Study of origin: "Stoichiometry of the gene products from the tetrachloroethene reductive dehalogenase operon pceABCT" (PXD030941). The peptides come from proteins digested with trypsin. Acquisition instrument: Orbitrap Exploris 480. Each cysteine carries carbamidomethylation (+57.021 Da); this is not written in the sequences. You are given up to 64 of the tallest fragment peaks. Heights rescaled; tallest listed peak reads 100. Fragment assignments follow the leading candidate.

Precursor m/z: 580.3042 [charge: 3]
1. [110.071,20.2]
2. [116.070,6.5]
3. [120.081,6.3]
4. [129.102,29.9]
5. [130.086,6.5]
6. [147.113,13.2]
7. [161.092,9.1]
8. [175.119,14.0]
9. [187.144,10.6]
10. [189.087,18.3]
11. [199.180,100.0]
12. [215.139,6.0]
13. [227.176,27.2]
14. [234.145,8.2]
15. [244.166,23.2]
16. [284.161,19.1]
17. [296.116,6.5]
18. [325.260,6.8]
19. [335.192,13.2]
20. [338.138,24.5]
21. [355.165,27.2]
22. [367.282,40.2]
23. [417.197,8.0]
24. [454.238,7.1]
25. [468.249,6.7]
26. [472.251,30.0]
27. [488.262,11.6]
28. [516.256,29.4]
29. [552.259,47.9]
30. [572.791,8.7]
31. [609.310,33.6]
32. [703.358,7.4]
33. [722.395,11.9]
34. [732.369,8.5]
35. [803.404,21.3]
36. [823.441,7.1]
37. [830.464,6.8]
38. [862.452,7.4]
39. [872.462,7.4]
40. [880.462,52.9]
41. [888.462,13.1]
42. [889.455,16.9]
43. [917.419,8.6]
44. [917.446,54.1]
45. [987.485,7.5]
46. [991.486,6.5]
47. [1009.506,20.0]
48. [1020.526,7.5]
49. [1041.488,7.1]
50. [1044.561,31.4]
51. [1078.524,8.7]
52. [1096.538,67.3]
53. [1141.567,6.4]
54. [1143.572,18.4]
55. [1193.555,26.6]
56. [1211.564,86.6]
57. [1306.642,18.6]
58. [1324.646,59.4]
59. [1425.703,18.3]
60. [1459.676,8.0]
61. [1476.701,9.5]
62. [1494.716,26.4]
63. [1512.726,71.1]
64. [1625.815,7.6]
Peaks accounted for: imm(H) 110.071; y1-H2O 129.102; y1-NH3 130.086; y1 147.113; int(ST-CO) 161.092; int(TL-CO) 187.144; int(ST) 189.087; a2 199.180; int(TL) 215.139; b2 227.176; y2 234.145; y3 335.192; int(STLD) 417.197; y4-H2O 454.238; y4 472.251; y5 609.310; y6 722.395; y7 823.441; y8-H2O 862.452; y8 880.462; y9 1009.506; y10-H2O 1078.524; y10 1096.538; y11-H2O 1193.555; y11 1211.564; y12-H2O 1306.642; y12 1324.646; y13 1425.703; y14-H2O 1494.716; y14 1512.726; y15 1625.815
Suggested sequence: IISTLDSEGTIHHTSK (confidence 0.99)
Elemental formula: C74H123N21O27
Calculated mass: 1737.8897 Da
Error: +0.6 ppm
Intensity explained: 61%
Bonds covered: 15 of 15
Order not fixed by the main ion series: none